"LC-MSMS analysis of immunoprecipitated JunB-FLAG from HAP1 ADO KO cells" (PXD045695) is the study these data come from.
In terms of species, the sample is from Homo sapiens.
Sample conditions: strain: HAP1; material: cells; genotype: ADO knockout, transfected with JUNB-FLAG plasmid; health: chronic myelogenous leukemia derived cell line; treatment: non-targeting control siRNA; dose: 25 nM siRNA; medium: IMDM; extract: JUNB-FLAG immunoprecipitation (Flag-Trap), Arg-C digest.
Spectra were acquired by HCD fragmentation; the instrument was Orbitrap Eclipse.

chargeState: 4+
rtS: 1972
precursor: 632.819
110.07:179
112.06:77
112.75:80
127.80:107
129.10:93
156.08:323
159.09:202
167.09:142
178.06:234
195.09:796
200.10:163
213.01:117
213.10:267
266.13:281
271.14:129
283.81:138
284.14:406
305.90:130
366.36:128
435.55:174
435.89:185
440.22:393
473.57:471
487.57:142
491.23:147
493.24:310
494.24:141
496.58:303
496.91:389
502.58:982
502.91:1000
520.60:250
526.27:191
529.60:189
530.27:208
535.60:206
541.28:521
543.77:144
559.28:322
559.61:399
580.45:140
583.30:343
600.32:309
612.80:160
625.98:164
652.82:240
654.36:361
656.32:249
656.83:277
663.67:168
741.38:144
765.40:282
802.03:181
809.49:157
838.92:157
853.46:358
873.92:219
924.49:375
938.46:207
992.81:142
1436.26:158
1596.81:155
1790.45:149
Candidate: GHAFAQC[Carbamidomethyl]PKAVHNSVAAQLTGVAGH (almost certain, 99%)
Mods: carbamidomethylation on C7
Formula: C109H170N36O32S
Monoisotopic mass: 2527.2503 Da
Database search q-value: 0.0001
Protein match: Zinc finger CCHC domain-containing protein 3 (ZCCHC3, Q9NUD5)
Position in protein: 379-403
Observed mass: 2527.247 Da
Residues the ladder does not order: G1-H2, F4-H12, G21-V22
Matched peaks: 110.07 -> immonium H, 156.08 -> y1, 167.09 -> a2, 195.09 -> b2, 200.10 -> int(AQ), 213.10 -> y2, 266.13 -> b3, 271.14 -> y6^2, 284.14 -> y3, 435.55 -> b12^3, 435.89 -> b12^3 13C, 440.22 -> y5, 473.57 -> b13^3, 502.58 -> b14^3, 502.91 -> b14^3 13C, 535.60 -> b15^3, 541.28 -> y6, 559.28 -> b16^3, 559.61 -> b16^3 13C, 652.82 -> b12^2, 654.36 -> y7, 765.40 -> y8-NH3, 853.46 -> y9, 873.92 -> b17^2, 924.49 -> y10